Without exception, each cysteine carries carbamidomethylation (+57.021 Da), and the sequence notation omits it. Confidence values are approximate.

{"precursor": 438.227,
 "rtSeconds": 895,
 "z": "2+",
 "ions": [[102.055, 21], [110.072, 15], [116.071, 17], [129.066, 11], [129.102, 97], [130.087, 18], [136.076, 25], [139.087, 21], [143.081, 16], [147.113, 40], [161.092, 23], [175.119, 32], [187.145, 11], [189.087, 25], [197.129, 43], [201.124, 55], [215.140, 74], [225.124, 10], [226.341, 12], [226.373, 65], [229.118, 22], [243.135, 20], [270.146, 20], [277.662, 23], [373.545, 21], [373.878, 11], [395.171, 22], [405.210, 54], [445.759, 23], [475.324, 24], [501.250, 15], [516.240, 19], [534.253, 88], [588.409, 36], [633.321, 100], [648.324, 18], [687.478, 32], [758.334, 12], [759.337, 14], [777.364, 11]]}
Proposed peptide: EIVETER
Assignment confidence: good, 90%
Modified residues: none
Share of listed intensity explained: 34%
Cleavages seen: 4 of 6
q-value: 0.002
Precursor neutral mass: 874.439 Da
Residues the ladder does not order: E1-I2, T5-E6
Peak labels:
633.321  y(5)
534.253  y(4)
215.140  a(2)
405.210  y(3)
175.119  y(1)
102.055  a(1)
243.135  b(2)
516.240  y(4)-H2O
225.124  b(2)-H2O

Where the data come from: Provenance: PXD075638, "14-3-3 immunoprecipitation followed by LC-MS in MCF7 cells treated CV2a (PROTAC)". organism=Homo sapiens. Pan-14-3-3 antibody immunoprecipitation from 1 mg lysate on protein A/G magnetic beads, on-bead trypsin digestion, C18 desalting; nanoLC C18 50 cm, 68 min gradient, Orbitrap Exploris 480, DDA HCD positive mode. Experimental condition: strain: MCF7; material: cells; extract: pan-14-3-3 immunoprecipitation. Digestion of the proteins employed trypsin. Run on Orbitrap Exploris 480, fragmented with HCD.